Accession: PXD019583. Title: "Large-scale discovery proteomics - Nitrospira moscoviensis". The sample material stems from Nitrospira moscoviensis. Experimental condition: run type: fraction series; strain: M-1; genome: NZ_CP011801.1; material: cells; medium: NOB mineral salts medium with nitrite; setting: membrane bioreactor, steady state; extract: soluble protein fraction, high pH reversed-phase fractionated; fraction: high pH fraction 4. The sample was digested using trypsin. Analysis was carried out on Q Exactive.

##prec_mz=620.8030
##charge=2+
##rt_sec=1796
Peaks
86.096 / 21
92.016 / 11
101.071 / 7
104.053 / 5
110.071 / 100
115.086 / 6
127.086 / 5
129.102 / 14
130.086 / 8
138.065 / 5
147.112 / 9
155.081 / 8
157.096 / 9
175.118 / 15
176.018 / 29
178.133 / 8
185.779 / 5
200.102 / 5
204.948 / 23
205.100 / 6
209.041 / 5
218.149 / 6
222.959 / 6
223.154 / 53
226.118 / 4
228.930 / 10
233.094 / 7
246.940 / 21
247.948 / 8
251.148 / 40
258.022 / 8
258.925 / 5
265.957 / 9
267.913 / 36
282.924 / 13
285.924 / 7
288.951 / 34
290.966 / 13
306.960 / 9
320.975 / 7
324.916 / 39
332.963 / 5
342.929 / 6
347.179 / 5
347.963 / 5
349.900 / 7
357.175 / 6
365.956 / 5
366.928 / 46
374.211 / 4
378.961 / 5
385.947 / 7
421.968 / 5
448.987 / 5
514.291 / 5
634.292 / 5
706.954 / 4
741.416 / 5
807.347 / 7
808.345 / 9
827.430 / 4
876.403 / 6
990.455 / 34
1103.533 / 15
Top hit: HLNELMEQAR - very strong, 99%
PTMs: none; Chemical formula: C51H85N17O17S; Calculated monoisotopic mass: 1239.6030 Da; Error: -9.3 ppm; Bonds covered: 5 of 9; Protein's organism: Nitrospira moscoviensis; Stretches of unproven order: N3-L5, M6-E7, Q8-A9
Peaks accounted for: 86.096 imm. L/I, 101.071 imm. Q, 104.053 imm. M, 110.071 imm. H, 175.118 y1, 223.154 a2, 251.148 b2, 347.179 b3-H2O, 357.175 LNE internal, 374.211 y3, 634.292 y5, 990.455 y8, 1103.533 y9